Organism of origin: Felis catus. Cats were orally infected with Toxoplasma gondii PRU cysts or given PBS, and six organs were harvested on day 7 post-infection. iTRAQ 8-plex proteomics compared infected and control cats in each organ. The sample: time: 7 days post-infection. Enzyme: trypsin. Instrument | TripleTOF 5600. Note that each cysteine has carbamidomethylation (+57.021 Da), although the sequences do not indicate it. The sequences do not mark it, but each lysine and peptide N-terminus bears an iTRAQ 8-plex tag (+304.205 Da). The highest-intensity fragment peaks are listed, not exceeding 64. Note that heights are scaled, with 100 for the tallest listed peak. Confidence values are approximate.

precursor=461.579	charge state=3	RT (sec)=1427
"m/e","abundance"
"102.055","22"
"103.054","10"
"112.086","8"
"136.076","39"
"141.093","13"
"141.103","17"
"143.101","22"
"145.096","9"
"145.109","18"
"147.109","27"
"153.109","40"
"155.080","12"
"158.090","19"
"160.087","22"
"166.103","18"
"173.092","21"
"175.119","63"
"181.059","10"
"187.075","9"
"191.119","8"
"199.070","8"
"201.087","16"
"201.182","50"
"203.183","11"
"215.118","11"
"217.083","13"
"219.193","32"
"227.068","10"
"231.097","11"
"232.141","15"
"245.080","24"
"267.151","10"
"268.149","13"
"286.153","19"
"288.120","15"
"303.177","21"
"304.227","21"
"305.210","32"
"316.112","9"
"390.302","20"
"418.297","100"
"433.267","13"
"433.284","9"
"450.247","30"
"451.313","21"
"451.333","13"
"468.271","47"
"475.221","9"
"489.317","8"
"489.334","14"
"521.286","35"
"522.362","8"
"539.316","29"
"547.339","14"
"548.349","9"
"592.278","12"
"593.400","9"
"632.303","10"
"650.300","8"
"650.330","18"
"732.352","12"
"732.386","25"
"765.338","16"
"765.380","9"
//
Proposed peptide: LAEDEAFQR [almost certain]
Molecular formula: C53[13C]7H95N16[15N]O20 | Monoisotopic mass: 1381.7144 Da | Backbone bonds with an ion: 7 of 8 | From protein: Plectin (PYGM, A0ABI7VTX6) | Location: 2255-2263 | Organism: Felis catus | Residues whose order the peaks leave open: E3-D4
Fragment matches: [(102.055, "imm. E"), (112.086, "imm. R-17"), (158.090, "y1-17"), (175.119, "y1"), (286.153, "y2-17"), (303.177, "y2"), (316.112, "int AED"), (390.302, "a1"), (418.297, "b1"), (450.247, "y3"), (489.334, "b2"), (521.286, "y4"), (650.330, "y5")]